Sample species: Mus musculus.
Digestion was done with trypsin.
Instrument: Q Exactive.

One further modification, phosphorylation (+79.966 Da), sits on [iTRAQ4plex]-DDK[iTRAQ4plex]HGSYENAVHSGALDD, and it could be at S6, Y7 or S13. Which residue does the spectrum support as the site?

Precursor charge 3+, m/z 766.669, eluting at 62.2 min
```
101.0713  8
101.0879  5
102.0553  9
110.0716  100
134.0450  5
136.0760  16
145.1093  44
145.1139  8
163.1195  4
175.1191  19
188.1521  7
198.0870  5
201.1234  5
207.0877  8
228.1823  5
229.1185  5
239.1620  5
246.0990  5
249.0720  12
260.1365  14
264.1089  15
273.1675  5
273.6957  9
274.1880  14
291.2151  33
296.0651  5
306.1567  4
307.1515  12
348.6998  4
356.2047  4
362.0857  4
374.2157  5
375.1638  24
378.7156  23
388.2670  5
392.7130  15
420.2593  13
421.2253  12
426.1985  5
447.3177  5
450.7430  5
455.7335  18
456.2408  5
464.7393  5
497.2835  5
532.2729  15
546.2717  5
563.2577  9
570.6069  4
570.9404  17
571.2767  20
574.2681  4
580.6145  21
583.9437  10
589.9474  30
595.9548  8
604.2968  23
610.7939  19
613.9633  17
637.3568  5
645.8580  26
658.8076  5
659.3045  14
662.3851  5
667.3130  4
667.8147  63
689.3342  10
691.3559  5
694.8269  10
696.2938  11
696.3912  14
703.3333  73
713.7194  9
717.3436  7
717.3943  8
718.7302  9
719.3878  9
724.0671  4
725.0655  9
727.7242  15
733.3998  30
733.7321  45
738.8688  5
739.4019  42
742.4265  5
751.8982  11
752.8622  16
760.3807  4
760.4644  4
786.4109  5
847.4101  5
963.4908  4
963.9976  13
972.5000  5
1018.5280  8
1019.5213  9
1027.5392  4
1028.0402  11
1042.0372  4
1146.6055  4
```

S13 is the site: [iTRAQ4plex]-DDK[iTRAQ4plex]HGSYENAVHS[Phospho]GALDD. A fit to b8^2+ at 610.7939, b9^2+ at 667.8147 and b10^2+ at 703.3333 is obtained with S13 and not with Y7. On the basis of b8^2+ at 610.7939, b9^2+ at 667.8147 and b10^2+ at 703.3333, the site that fits is S13, not S6.

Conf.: 99%
Fragment matches: immonium E 102.0553 | immonium H 110.0716 | y1 134.0450 | immonium Y 136.0760 | tag ion 145.1093 | y2 249.0720 | b1 260.1365 | int S[Phospho]GA 296.0651 | int HS[Phospho]G 362.0857 | b2 375.1638 | b4^2+ 392.7130 | b5^2+ 421.2253 | b6-18^2+ 455.7335 | b6^2+ 464.7393 | b7^2+ 546.2717 | b8^2+ 610.7939 | b9-18^2+ 658.8076 | b9-17^2+ 659.3045 | b9^2+ 667.8147 | b10-17^2+ 694.8269 | y7-98 696.2938 | b10^2+ 703.3333 | b11^2+ 752.8622